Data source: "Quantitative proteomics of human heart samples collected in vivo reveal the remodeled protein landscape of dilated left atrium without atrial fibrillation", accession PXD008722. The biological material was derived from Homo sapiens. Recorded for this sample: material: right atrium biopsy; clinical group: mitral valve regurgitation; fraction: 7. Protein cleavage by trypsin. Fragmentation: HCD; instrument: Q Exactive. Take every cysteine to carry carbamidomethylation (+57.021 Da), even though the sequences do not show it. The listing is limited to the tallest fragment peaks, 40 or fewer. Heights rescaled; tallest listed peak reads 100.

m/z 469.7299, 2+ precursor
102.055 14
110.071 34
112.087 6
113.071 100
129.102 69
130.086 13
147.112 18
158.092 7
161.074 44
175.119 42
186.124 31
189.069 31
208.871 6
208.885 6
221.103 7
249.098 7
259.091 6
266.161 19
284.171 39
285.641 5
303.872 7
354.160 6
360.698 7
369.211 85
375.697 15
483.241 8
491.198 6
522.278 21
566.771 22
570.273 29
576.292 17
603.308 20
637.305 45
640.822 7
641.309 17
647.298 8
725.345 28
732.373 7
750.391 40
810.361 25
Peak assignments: 147.112: y1; 284.171: y2; 522.278: y4; 637.305: y5; 750.391: y6; 375.697: y6²⁺; 189.069: b2; 129.102: y1-H2O; 130.086: y1-NH3; 266.161: y2-H2O; 732.373: y6-H2O; 161.074: a2; 491.198: internal DTHH; 110.071: immonium H
Best candidate: GMLDTHHK (99%)
Precursor error: +1.3 ppm
Matched intensity: 44%
Backbone bonds with an ion: 5 of 7
Taxon: Homo sapiens